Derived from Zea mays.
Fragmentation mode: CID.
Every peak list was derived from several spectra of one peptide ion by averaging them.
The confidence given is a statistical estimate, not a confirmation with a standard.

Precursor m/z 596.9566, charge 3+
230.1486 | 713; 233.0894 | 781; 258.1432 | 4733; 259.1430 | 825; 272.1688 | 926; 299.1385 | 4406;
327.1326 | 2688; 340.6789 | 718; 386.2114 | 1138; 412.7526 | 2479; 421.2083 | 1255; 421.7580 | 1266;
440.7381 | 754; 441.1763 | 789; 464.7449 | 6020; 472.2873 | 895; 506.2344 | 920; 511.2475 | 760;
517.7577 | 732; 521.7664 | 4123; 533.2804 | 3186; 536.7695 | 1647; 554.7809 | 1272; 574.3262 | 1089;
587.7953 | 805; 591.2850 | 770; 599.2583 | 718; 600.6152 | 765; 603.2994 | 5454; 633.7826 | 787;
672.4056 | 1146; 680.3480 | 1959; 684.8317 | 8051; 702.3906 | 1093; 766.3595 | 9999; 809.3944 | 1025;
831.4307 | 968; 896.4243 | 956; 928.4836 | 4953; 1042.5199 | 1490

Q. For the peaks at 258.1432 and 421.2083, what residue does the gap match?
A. The gap is 163.0651, which matches tyrosine (Y), residue mass 163.0633.

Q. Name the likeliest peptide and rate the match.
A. SGIYYYNPEQEKAAR
Posterior probability: 99%

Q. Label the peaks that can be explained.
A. 574.3262 (y5) | 702.3906 (y6) | 831.4307 (y7) | 928.4836 (y8) | 464.7449 (y8^2) | 1042.5199 (y9) | 521.7664 (y9^2) | 603.2994 (y10^2) | 684.8317 (y11^2) | 766.3595 (y12^2) | 511.2475 (y12^3) | 258.1432 (b3) | 421.2083 (b4) | 230.1486 (a3) | 591.2850 (parent-NH3^3) | 299.1385 (int. YY-CO) | 327.1326 (int. YY) | 441.1763 (int. YYN) | 259.1430 (b3 iso1)